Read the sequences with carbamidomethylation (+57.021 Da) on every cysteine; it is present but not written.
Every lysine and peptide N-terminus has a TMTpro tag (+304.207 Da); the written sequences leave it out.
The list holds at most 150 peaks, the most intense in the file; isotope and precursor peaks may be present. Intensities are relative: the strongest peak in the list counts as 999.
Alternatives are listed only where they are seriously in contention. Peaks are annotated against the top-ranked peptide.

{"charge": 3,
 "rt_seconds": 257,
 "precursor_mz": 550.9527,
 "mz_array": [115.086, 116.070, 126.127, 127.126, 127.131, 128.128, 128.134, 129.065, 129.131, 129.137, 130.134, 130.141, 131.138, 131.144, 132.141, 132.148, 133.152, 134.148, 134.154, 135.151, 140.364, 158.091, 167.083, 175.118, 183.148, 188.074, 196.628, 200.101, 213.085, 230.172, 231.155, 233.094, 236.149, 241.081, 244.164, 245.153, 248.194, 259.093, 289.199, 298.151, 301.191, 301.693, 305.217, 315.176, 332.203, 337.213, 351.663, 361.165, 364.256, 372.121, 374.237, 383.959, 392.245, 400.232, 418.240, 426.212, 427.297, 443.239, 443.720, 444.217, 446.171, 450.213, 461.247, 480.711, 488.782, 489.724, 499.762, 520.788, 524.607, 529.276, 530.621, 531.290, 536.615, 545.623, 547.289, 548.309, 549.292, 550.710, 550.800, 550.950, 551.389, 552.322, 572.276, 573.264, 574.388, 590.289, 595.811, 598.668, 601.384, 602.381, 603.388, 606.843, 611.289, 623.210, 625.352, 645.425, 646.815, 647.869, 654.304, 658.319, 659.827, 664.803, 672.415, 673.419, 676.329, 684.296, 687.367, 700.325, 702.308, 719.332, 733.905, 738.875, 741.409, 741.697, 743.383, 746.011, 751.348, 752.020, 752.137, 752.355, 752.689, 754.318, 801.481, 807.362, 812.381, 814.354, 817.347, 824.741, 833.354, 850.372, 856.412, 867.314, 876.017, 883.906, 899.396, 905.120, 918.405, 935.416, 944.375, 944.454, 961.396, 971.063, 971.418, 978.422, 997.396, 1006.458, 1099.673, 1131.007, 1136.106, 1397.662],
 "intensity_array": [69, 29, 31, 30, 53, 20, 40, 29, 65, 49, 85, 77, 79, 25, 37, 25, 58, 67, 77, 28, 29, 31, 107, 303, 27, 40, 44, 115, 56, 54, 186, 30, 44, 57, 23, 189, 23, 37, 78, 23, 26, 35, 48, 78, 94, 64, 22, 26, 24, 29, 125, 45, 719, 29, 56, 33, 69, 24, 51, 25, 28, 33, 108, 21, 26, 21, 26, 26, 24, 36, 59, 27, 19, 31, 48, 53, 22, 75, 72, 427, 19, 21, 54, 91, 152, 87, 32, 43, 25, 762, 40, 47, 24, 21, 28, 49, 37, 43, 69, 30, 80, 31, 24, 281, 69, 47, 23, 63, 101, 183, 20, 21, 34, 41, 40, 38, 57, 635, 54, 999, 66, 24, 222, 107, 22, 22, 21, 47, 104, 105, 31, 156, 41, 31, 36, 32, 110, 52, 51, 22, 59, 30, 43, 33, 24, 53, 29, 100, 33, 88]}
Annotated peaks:
m/z 126.13: tag reporter
m/z 127.13: tag reporter
m/z 127.13: tag reporter
m/z 128.13: tag reporter
m/z 128.13: tag reporter
m/z 129.13: tag reporter
m/z 129.14: tag reporter
m/z 130.13: tag reporter
m/z 130.14: tag reporter
m/z 131.14: tag reporter
m/z 131.14: tag reporter
m/z 132.14: tag reporter
m/z 132.15: tag reporter
m/z 133.15: tag reporter
m/z 134.15: tag reporter
m/z 134.15: tag reporter
m/z 135.15: tag reporter
m/z 158.09: y(1)-NH3
m/z 175.12: y(1)
m/z 315.18: y(2)-NH3
m/z 332.20: y(2)
m/z 392.25: b(1)
m/z 443.24: y(3)-H2O
m/z 461.25: y(3)
m/z 480.71: y(7)-H2O^2
m/z 489.72: y(7)^2
m/z 550.95: precursor^3
m/z 572.28: y(4)-H2O
m/z 573.26: y(4)-NH3
m/z 574.39: a(3)
m/z 590.29: y(4)
m/z 602.38: b(3)
m/z 603.39: b(3)+i
m/z 645.43: a(4)
m/z 673.42: b(4)
m/z 702.31: y(5)-NH3
m/z 719.33: y(5)
m/z 738.88: b(10)^2
m/z 801.48: b(5)
m/z 833.35: y(6)-NH3
m/z 850.37: y(6)
m/z 961.40: y(7)-NH3
m/z 978.42: y(7)
Possible peptides: {"SPLAQMEEER(cit)R": "good"}
Modifications: citrullination on R10
Monoisotopic mass: 1649.8368 Da
Precursor error: -0.3 ppm
Matched intensity: 43%
Cleavages seen: 9 of 10
Protein: Septin-7 (SEPTIN7, Q16181)
Order not fixed by the main ion series: P2-L3

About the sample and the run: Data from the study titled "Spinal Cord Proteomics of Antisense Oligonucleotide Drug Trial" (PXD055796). Material from Homo sapiens was analysed. Experimental condition: run type: fraction series; material: spinal cord tissue; extract: high-pH reversed-phase peptide fraction; fraction: 49. The protease here was trypsin. Recorded with HCD fragmentation (instrument: Orbitrap Astral).